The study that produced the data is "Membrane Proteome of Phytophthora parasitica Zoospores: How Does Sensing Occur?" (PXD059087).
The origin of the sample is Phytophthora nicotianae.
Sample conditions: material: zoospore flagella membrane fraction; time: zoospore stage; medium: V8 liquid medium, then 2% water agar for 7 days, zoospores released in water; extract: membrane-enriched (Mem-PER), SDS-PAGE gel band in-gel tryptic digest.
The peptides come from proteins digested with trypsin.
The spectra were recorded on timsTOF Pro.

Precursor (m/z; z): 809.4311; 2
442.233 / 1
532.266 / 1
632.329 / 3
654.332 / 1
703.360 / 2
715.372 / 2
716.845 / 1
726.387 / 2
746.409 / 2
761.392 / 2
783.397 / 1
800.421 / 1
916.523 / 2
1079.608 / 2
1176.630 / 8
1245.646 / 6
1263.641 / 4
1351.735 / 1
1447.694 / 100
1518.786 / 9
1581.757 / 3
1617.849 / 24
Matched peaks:
m/z 442.233: b5
m/z 532.266: y4
m/z 632.329: y11^2+
m/z 715.372: y13-H2O^2+
m/z 746.409: y6
m/z 800.421: prec-H2O^2+
m/z 916.523: y8
m/z 1176.630: y10
m/z 1245.646: y11-H2O
m/z 1263.641: y11
m/z 1518.786: y14
m/z 1617.849: prec
Peptide matches:
  VAPSSPYGITLEEVR (high)
Monoisotopic mass: 1616.8410 Da | Matched intensity: 36% | Backbone bonds with an ion: 6 of 14 | Measured neutral mass: 1616.848 Da